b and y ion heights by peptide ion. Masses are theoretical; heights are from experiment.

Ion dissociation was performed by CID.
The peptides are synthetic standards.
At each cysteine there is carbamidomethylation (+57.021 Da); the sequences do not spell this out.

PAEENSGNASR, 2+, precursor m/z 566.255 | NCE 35
- mz[169.097]=0.265 b2
- mz[262.151]=0.209 y2
- mz[298.140]=0.331 b3
- mz[333.188]=0.293 y3
- mz[427.182]=0.387 b4
- mz[447.231]=0.082 y4
- mz[504.252]=0.608 y5
- mz[517.729]=0.185 y10^2
- mz[541.225]=0.187 b5
- mz[591.284]=0.720 y6
- mz[628.257]=0.128 b6
- mz[705.327]=1.000 y7
- mz[799.322]=0.091 b8
- mz[834.370]=0.378 y8
- mz[870.359]=0.020 b9
- mz[957.391]=0.096 b10
- mz[963.413]=0.825 y9
- mz[1034.450]=0.590 y10

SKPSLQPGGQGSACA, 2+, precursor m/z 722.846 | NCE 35
- mz[216.134]=0.031 b2
- mz[250.086]=0.036 y2
- mz[313.187]=0.001 b3
- mz[321.123]=0.014 y3
- mz[398.222]=0.002 b8^2
- mz[400.219]=0.003 b4
- mz[408.155]=0.012 y4
- mz[465.176]=0.027 y5
- mz[513.303]=0.062 b5
- mz[519.272]=0.003 b11^2
- mz[562.788]=0.005 b12^2
- mz[593.235]=0.016 y6
- mz[598.307]=0.008 b13^2
- mz[641.362]=0.547 b6
- mz[650.256]=0.017 y7
- mz[678.322]=0.118 b14^2
- mz[679.330]=0.007 y14^2
- mz[707.278]=0.016 y8
- mz[738.414]=0.007 b7
- mz[795.436]=0.015 b8
- mz[804.331]=1.000 y9
- mz[852.457]=0.017 b9
- mz[932.389]=0.122 y10
- mz[980.516]=0.092 b10
- mz[1037.537]=0.023 b11
- mz[1045.473]=0.019 y11
- mz[1124.569]=0.053 b12
- mz[1132.505]=0.006 y12
- mz[1195.607]=0.141 b13
- mz[1229.558]=0.442 y13
- mz[1355.637]=0.001 b14

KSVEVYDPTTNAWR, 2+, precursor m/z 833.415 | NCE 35
- mz[315.203]=0.013 b3
- mz[361.198]=0.015 y2
- mz[411.206]=0.002 b7^2
- mz[423.217]=0.005 y7^2
- mz[432.235]=0.020 y3
- mz[444.245]=0.027 b4
- mz[510.256]=0.002 b9^2
- mz[543.314]=0.094 b5
- mz[546.278]=0.022 y4
- mz[562.262]=0.003 y9^2
- mz[647.326]=0.026 y5
- mz[653.320]=0.010 b12^2
- mz[676.318]=0.005 y11^2
- mz[706.377]=0.101 b6
- mz[725.852]=0.020 y12^2
- mz[746.359]=0.005 b13^2
- mz[748.374]=0.014 y6
- mz[769.368]=0.285 y13^2
- mz[821.404]=0.509 b7
- mz[845.426]=1.000 y7
- mz[918.457]=0.006 b8
- mz[960.453]=0.229 y8
- mz[1019.504]=0.007 b9
- mz[1120.552]=0.011 b10
- mz[1123.517]=0.408 y9
- mz[1222.585]=0.150 y10
- mz[1234.595]=0.009 b11
- mz[1305.632]=0.009 b12
- mz[1351.628]=0.083 y11
- mz[1450.696]=0.047 y12
- mz[1491.711]=0.018 b13
- mz[1537.728]=0.045 y13

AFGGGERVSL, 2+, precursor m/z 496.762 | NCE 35
- mz[219.113]=0.324 b2
- mz[219.134]=0.324 y2
- mz[276.134]=0.048 b3
- mz[302.177]=0.001 y5^2
- mz[318.202]=0.017 y3
- mz[330.687]=0.004 y6^2
- mz[333.156]=0.028 b4
- mz[338.164]=0.003 b7^2
- mz[359.198]=0.003 y7^2
- mz[387.698]=0.115 b8^2
- mz[387.709]=0.115 y8^2
- mz[390.177]=0.016 b5
- mz[431.214]=0.186 b9^2
- mz[461.243]=0.108 y9^2
- mz[474.303]=0.100 y4
- mz[519.220]=0.020 b6
- mz[603.346]=0.041 y5
- mz[660.367]=0.075 y6
- mz[675.321]=0.040 b7
- mz[717.389]=0.115 y7
- mz[774.389]=1.000 b8
- mz[774.410]=1.000 y8
- mz[861.421]=0.071 b9
- mz[921.479]=0.003 y9

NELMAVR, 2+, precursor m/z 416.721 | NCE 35
- mz[175.119]=0.054 y1
- mz[238.636]=0.001 y4^2
- mz[244.093]=0.491 b2
- mz[274.187]=0.056 y2
- mz[295.178]=0.007 y5^2
- mz[345.224]=0.210 y3
- mz[357.177]=0.360 b3
- mz[359.699]=0.022 y6^2
- mz[476.265]=0.515 y4
- mz[488.217]=0.097 b4
- mz[559.254]=0.036 b5
- mz[589.349]=1.000 y5
- mz[658.323]=0.043 b6
- mz[718.392]=0.011 y6

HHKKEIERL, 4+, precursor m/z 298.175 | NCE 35
- mz[132.102]=0.075 y1
- mz[138.066]=0.276 b2^2
- mz[144.605]=0.010 y2^2
- mz[177.777]=0.017 b4^3
- mz[202.114]=0.169 b3^2
- mz[209.126]=0.118 y3^2
- mz[220.791]=0.876 b5^3
- mz[258.485]=0.575 b6^3
- mz[263.161]=0.014 y6^3
- mz[265.668]=0.928 y4^2
- mz[266.161]=0.318 b4^2
- mz[275.125]=0.295 b2
- mz[288.203]=0.637 y2
- mz[301.500]=0.007 b7^3
- mz[330.190]=0.005 y5^2
- mz[330.682]=0.223 b5^2
- mz[351.545]=0.155 y8^3
- mz[353.533]=1.000 b8^3
- mz[387.224]=0.061 b6^2
- mz[394.237]=0.219 y6^2
- mz[403.220]=0.008 b3
- mz[417.246]=0.564 y3
- mz[451.746]=0.012 b7^2
- mz[458.285]=0.186 y7^2
- mz[530.330]=0.051 y4
- mz[531.315]=0.016 b4
- mz[659.372]=0.005 y5